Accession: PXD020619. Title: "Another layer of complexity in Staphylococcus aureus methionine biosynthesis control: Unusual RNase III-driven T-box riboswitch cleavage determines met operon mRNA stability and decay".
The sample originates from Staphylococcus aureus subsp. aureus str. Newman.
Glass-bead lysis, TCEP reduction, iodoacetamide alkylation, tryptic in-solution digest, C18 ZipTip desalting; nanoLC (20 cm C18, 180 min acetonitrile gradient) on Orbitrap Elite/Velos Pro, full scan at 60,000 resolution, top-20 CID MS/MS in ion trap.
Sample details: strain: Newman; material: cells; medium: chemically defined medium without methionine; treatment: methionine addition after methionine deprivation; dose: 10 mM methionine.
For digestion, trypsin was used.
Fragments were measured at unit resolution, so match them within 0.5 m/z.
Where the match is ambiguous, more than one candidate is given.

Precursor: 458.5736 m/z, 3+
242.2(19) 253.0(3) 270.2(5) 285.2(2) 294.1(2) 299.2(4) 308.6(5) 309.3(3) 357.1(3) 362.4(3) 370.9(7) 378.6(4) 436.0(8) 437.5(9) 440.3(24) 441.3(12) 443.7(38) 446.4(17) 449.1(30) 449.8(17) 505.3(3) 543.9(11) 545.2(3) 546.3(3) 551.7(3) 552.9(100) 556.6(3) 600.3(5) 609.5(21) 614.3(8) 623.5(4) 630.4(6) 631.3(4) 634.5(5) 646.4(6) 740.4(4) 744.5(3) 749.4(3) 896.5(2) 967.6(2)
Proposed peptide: [+57.0215]-VIHAFDETKEK
ID confidence: 0.85
Lower-ranked matches: none found
Modified residues: carbamidomethylation on the N-terminus
Formula: C61H96N16O20
Calculated monoisotopic mass: 1372.6987 Da
Precursor error: +0.2 ppm
Intensity explained: 53%
Bond coverage: 8 of 10
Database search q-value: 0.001
Protein: HTH-type transcriptional regulator MgrA (mgrA, P0C1S0)
Species: Staphylococcus aureus
Residues the ladder does not order: T8-E10
Annotated peaks:
242.2(19)[a2] 253.0(3)[n/a] 270.2(5)[b2] 285.2(2)[n/a] 294.1(2)[n/a] 299.2(4)[n/a] 308.6(5)[n/a] 309.3(3)[n/a] 357.1(3)[n/a] 362.4(3)[n/a] 370.9(7)[b6^2+] 378.6(4)[n/a] 436.0(8)[n/a] 437.5(9)[n/a] 440.3(24)[n/a] 441.3(12)[n/a] 443.7(38)[n/a] 446.4(17)[n/a] 449.1(30)[y7^2+] 449.8(17)[n/a] 505.3(3)[y4] 543.9(11)[y9-18^2+] 545.2(3)[n/a] 546.3(3)[n/a] 551.7(3)[n/a] 552.9(100)[y9^2+] 556.6(3)[n/a] 600.3(5)[n/a] 609.5(21)[y10^2+] 614.3(8)[b10^2+] 623.5(4)[n/a] 630.4(6)[n/a] 631.3(4)[n/a] 634.5(5)[y5] 646.4(6)[n/a] 740.4(4)[b6] 744.5(3)[n/a] 749.4(3)[y6] 896.5(2)[y7] 967.6(2)[y8]